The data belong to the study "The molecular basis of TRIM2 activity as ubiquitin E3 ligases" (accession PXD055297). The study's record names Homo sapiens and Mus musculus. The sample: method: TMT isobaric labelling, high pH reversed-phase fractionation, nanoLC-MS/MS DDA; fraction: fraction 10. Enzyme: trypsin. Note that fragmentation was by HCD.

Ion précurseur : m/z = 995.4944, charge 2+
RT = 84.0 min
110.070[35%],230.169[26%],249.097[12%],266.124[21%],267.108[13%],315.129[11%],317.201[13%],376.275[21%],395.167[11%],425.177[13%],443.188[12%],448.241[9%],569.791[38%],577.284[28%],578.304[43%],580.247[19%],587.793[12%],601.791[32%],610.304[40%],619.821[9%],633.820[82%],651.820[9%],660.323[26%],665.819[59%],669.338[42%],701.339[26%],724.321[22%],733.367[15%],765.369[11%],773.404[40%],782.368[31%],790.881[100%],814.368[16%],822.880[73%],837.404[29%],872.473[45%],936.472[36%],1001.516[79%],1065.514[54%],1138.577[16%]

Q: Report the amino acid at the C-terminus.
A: Threonine, symbol T.

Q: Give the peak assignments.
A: 317.20 = b1+ +[TMT6plex]-S, 448.24 = b2+ +M, 577.28 = b3+ +E, 724.32 = b4+ +M[Oxidation], 837.40 = b5+ +L, 936.47 = b6+ +V, 1065.51 = b7+ +E, 601.79 = b8++ +H, 665.82 = b9++ +Q, 701.34 = b10++ +A, 765.37 = b11++ +Q, 822.88 = b12++ +D, 660.32 = b4-CH4SO+, 773.40 = b5-CH4SO+, 872.47 = b6-CH4SO+, 1001.52 = b7-CH4SO+, 1138.58 = b8-CH4SO+, 814.37 = b12-NH3++, 315.13 = internal-AQD, 395.17 = internal-EHQ, 443.19 = internal-QAQD, 110.07 = H immonium, 230.17 = tag ion

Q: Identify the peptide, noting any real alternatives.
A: [TMT6plex]-SMEM[Oxidation]LVEHQAQDILT
Estimated confidence: 0.99

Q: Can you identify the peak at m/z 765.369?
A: m/z 765.369 is identified as b11++, representing the first 11 residues (SMEMLVEHQAQ), charge 2+.